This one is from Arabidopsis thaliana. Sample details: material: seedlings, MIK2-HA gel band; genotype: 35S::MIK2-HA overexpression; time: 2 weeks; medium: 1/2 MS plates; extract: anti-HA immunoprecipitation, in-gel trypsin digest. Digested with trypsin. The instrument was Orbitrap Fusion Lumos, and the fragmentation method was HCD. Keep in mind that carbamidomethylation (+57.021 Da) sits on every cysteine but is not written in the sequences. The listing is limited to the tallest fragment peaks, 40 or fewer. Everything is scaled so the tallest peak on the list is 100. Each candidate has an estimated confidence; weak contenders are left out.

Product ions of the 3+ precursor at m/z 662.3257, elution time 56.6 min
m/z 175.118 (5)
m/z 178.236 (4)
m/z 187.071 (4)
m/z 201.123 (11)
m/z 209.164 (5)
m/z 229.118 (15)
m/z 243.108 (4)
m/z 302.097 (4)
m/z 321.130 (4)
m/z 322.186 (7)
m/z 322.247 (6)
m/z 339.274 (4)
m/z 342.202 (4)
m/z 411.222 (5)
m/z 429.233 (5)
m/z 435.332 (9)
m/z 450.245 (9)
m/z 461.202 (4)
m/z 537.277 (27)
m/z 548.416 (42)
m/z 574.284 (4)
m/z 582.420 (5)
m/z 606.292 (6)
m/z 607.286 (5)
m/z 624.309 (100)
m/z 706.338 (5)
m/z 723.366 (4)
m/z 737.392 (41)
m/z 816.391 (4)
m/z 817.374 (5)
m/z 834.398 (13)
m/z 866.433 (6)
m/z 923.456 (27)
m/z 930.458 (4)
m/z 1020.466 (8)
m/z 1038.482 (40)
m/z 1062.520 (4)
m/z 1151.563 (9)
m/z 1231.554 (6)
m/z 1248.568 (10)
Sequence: LDLSYNQLDGEISSQFR
Confidence: very high
Mods: none | Formula: C86H133N23O31 | Theoretical neutral mass: 1983.9538 Da | Mass error: +0.7 ppm | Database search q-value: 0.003 | Measured neutral mass: 1983.955 Da | Cleavage: one end was not made by the enzyme | Order not shown by the fragments: L1-D2, Y5-N6
Identified fragments: y1+ 175.118; internal-GE 187.071; a2+ 201.123; b2+ 229.118; internal-NQ 243.108; internal-DGE 302.097; y2+ 322.186; b3+ 342.202; b4-H2O+ 411.222; b4+ 429.233; y3+ 450.245; y4+ 537.277; b5-H2O+ 574.284; y5-H2O+ 606.292; y5-NH3+ 607.286; y5+ 624.309; b6+ 706.338; y6+ 737.392; b7-H2O+ 816.391; b7-NH3+ 817.374; b7+ 834.398; y7+ 866.433; y8+ 923.456; b8-NH3+ 930.458; y9-H2O+ 1020.466; y9+ 1038.482; y10+ 1151.563; b11-NH3+ 1231.554; b11+ 1248.568